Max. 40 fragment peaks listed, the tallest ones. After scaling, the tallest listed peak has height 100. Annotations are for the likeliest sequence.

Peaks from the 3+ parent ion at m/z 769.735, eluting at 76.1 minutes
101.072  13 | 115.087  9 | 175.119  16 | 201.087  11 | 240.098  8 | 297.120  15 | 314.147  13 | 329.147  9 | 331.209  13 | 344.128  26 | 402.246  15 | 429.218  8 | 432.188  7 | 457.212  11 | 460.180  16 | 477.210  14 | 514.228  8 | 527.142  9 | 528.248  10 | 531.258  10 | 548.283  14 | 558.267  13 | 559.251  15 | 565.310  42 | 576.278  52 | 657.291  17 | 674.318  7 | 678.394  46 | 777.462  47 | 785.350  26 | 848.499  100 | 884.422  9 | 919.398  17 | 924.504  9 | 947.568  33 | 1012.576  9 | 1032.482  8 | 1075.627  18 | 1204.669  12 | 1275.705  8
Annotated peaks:
mz,ion
175.119,y1 +R
331.209,y3 +GV
402.246,y4 +A
565.310,y5 +Y
678.394,y6 +I
777.462,y7 +V
848.499,y8 +A
947.568,y9 +V
1075.627,y10 +Q
1204.669,y11 +E
1275.705,y12 +A
314.147,b3 +QGQ
477.210,b4 +Y
576.278,b5 +V
919.398,b8 +PMD
1032.482,b9 +I
548.283,y5-NH3
297.120,b3-NH3
460.180,b4-NH3
558.267,b5-H2O
559.251,b5-NH3
101.072,a1
201.087,int AE
329.147,int AEQ
344.128,int PMD
457.212,int PMDI
528.248,int PMDIA
657.291,int PMDIAE
Interpretation: QGQYVPMDIAEQVAVIYAGVR - 99%
Formula: C103H163N27O31S | Matched intensity: 84% | Bond coverage: 15 of 20 | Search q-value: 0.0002 | Order not fixed by the main ion series: Q1-Q3, P6-D8, G19-V20

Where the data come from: The sample originates from Actinia fragacea. Sample details: extract: SDT buffer protein extract, trypsin digest. For digestion, trypsin was used. Instrument = Q Exactive HF; fragmentation = HCD.